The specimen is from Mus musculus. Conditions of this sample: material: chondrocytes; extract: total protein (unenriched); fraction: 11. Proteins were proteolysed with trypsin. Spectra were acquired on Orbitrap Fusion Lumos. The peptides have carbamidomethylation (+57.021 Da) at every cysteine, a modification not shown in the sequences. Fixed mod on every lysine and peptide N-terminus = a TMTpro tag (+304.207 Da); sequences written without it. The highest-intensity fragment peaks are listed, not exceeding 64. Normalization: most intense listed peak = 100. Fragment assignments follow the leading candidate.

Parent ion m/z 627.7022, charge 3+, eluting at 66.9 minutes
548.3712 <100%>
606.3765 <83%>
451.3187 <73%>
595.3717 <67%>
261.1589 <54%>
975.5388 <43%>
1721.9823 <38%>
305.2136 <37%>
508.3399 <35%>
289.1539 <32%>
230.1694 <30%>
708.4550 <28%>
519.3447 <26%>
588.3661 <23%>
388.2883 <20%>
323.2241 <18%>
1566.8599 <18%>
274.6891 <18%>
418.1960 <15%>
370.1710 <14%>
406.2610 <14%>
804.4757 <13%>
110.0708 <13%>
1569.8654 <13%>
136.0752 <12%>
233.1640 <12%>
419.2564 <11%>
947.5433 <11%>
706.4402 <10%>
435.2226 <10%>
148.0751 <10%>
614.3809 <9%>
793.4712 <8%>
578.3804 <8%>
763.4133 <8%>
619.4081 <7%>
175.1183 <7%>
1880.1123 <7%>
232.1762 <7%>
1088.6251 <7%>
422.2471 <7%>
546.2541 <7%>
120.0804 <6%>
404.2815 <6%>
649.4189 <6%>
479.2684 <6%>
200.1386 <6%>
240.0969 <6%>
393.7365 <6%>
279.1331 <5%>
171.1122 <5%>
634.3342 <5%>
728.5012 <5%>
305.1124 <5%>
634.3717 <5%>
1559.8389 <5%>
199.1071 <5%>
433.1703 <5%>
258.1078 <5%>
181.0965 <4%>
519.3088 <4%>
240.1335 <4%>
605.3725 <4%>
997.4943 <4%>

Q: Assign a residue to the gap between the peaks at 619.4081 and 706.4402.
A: It works out to 87.0321, which fits serine (S) (residue mass 87.0320).

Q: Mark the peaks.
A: 548.3712 y2, 606.3765 b3, 451.3187 y1, 975.5388 b7, 305.2136 cleaved tag, 519.3447 b2, 588.3661 b3-H2O, 274.6891 y2 2+, 370.1710 internal PTGN, 406.2610 b1, 804.4757 b5, 947.5433 a7, 706.4402 y4, 793.4712 y5, 578.3804 a3, 619.4081 y3, 1088.6251 b8

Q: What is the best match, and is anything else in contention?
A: TLSPTGNISSAPK - very high, 99%

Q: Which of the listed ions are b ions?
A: b1, b2, b3, b5, b7 and b8.

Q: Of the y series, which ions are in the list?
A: y1, y2, y3, y4 and y5.

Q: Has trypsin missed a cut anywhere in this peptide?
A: No, none.